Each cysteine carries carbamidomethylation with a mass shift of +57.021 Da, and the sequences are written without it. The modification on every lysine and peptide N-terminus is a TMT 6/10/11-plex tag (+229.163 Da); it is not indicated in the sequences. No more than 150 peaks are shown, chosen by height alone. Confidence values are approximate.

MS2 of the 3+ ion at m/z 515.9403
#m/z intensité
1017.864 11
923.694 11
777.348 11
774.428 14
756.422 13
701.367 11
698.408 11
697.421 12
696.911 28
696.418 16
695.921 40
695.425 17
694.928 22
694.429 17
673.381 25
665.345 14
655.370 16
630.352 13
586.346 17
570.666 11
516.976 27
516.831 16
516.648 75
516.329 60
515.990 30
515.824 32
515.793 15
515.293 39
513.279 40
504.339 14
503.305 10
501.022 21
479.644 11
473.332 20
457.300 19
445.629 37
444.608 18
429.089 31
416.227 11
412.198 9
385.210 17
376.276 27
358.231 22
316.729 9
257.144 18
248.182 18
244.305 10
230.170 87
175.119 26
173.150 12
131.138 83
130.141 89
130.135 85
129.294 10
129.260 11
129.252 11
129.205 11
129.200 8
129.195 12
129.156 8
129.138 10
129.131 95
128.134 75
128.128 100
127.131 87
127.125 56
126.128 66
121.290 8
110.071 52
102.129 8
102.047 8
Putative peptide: QVESTASTPGPSR, probability 99%
Molecular formula: C61[13C]4H109N18[15N]O24
Theoretical neutral mass: 1544.7997 Da
Precursor mass error: -0.4 ppm
Cleavages seen: 9 of 12
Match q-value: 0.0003
Precursor neutral mass: 1544.799 Da
Labelled peaks:
126.128	tag reporter
127.125	tag reporter
127.131	tag reporter
128.128	tag reporter
128.134	tag reporter
129.131	tag reporter
129.138	tag reporter
130.135	tag reporter
130.141	tag reporter
131.138	tag reporter
175.119	y(1)
230.170	tag ion
257.144	y(5)²⁺
358.231	b(1)
416.227	y(4)
457.300	b(2)
513.279	y(5)
586.346	b(3)
655.370	b(4)-H2O
673.381	b(4)
701.367	y(7)
756.422	b(5)-H2O
774.428	b(5)

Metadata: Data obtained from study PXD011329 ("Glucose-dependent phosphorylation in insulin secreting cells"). The sample material stems from Rattus norvegicus. RIPA lysis, TCEP reduction, iodoacetamide alkylation, methanol/chloroform precipitation, trypsin/LysC digestion, TMT10plex labelling and pooling, TiO2 phosphopeptide enrichment; nano RP-LC MS/MS on an LTQ Orbitrap Elite with C18 PepMap columns. Conditions of this sample: strain: INS-1E; material: cell lysate; medium: Krebs-Ringer bicarbonate HEPES buffer; multiplexed conditions: high glucose 16.7 mM and low glucose 2.5 mM at 5, 30 and 60 min. The peptides come from proteins digested with trypsin. Analysis was carried out on LTQ Orbitrap Elite.